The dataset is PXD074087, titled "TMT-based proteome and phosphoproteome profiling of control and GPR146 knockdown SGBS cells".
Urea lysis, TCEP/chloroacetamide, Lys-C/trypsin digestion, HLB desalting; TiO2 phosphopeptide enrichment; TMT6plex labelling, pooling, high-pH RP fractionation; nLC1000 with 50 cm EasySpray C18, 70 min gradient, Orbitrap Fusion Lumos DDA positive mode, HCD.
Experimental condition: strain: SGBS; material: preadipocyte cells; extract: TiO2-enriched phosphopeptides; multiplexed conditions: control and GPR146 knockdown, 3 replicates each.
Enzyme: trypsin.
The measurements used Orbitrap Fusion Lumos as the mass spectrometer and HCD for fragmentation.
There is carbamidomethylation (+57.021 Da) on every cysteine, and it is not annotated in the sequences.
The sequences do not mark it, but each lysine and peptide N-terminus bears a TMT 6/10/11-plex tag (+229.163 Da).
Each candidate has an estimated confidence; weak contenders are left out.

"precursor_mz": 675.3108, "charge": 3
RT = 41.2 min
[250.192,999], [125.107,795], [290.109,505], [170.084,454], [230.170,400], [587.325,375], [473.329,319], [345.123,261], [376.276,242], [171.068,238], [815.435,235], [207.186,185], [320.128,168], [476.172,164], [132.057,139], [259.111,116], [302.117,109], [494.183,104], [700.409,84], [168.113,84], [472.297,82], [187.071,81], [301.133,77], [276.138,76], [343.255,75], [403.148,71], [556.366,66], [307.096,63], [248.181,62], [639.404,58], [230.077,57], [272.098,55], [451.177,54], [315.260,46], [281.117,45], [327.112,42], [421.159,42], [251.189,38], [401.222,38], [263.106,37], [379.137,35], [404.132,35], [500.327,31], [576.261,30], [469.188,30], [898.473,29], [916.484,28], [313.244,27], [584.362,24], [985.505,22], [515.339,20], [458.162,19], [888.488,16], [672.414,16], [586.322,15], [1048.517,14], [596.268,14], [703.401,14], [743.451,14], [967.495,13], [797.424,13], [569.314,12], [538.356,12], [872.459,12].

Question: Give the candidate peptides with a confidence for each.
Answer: LEDLDTCM[Oxidation]M[Oxidation]T[Phospho]PK (confidence 99%)

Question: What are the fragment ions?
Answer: tag ion at 230.170, a1 at 315.260, b1 at 343.255, y1 at 376.276, b2 at 472.297, y2 at 473.329, y3-98 at 556.366, b3-18 at 569.314, b3 at 587.325, a4 at 672.414, b4 at 700.409, y4-98 at 703.401, b5-18 at 797.424, b5 at 815.435, a6 at 888.488, b6-18 at 898.473, b6 at 916.484

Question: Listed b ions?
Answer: b1, b2, b3, b4, b5 and b6.

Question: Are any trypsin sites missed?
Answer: No site was missed.

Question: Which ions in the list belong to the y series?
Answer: y1 and y2.

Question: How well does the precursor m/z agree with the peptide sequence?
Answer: The calculated m/z comes out at 675.3112, for an error of -0.7 ppm.